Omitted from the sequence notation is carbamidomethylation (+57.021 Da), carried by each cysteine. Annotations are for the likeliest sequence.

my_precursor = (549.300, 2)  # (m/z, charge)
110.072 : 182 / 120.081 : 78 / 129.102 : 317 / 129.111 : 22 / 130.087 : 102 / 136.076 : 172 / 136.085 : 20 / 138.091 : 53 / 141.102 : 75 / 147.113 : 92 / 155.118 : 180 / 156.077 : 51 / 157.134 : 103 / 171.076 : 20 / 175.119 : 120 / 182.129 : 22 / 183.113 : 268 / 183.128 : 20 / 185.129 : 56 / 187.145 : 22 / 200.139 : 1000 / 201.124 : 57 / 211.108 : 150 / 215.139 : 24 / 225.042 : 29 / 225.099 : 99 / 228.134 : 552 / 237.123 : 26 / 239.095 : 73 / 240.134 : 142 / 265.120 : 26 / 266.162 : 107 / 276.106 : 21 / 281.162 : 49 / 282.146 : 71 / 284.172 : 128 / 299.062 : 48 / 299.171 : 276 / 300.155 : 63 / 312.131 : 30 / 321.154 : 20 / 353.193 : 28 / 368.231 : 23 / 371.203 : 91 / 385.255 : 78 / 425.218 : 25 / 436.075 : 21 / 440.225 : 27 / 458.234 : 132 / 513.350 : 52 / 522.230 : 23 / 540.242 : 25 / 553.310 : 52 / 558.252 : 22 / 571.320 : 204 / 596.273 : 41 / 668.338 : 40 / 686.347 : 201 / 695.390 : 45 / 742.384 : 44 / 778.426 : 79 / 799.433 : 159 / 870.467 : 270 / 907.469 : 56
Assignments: {"y1 +K": 147.113, "y2 +H": 284.172, "y3 +S": 371.203, "y4 +S": 458.234, "y5 +I": 571.320, "y6 +D": 686.347, "y7 +I": 799.433, "y8 +A": 870.467, "b2 +NL": 228.134, "b3 +A": 299.171, "y1-H2O": 129.102, "y1-NH3": 130.087, "y2-H2O": 266.162, "y3-H2O": 353.193, "y4-H2O": 440.225, "y5-H2O": 553.310, "y6-H2O": 668.338, "b2-NH3": 211.108, "b3-H2O": 281.162, "b3-NH3": 282.146, "a2": 200.139, "internal-LA-CO": 157.134, "internal-IS-H2O": 183.113, "internal-LA": 185.129, "internal-IS": 201.124, "internal-SH": 225.099, "internal-AID": 300.155, "internal-SSH": 312.131, "immonium H": 110.072}
Plausible peptides: {"NLAIDISSHK": "high, 99%"}
Molecular formula: C47H80N14O16
Calculated mass: 1096.5877 Da
Matched intensity: 73%
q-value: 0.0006
Precursor neutral mass: 1096.585 Da

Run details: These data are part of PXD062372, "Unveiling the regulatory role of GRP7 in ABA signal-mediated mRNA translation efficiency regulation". The sample comes from Arabidopsis thaliana. Experimental condition: material: seedlings, 3 days old; strain: Col-0; genotype: pACTIN2::FLAG-eL18y transgenic; extract: anti-FLAG immunoprecipitate; method: in-gel digest, nanoLC-MS/MS Q Exactive. Digestion: trypsin. Fragmentation was carried out by HCD.